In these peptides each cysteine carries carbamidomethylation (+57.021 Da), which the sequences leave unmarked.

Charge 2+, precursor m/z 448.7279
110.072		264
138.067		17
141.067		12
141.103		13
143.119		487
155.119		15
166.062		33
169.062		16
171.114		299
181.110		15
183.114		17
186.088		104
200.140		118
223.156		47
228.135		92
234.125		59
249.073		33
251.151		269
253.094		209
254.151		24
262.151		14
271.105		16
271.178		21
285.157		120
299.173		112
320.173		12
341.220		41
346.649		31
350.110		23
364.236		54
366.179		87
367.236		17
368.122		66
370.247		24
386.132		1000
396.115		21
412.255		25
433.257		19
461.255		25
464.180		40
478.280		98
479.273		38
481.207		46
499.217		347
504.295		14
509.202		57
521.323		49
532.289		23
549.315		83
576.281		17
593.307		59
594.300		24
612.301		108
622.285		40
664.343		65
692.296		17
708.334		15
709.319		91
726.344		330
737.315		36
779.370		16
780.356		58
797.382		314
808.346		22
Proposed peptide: VANILHDD
ID confidence: 99%
Lower-ranked matches: none
Chemical formula: C38H61N11O14 | Calculated monoisotopic mass: 895.4399 Da | Intensity explained: 83% | Observed mass: 895.441 Da | Order not shown by the fragments: none
Fragment matches: 110.07 Imm-H | 143.12 a2 | 171.11 b2 | 186.09 internal-AN | 200.14 internal-NI-CO | 223.16 internal-LH-CO | 228.14 internal-NI | 249.07 y2 | 251.15 internal-LH | 253.09 internal-HD | 285.16 b3 | 299.17 internal-ANI | 341.22 internal-NIL | 364.24 internal-ILH | 366.18 internal-LHD | 368.12 y3-H2O | 386.13 y3 | 412.26 internal-ANIL | 478.28 internal-NILH | 481.21 y4-H2O | 499.22 y4 | 612.30 y5 | 708.33 y6-H2O | 709.32 y6-NH3 | 726.34 y6 | 779.37 y7-H2O | 780.36 y7-NH3 | 797.38 y7

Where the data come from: The sample was prepared from Homo sapiens. Fragmentation method: HCD.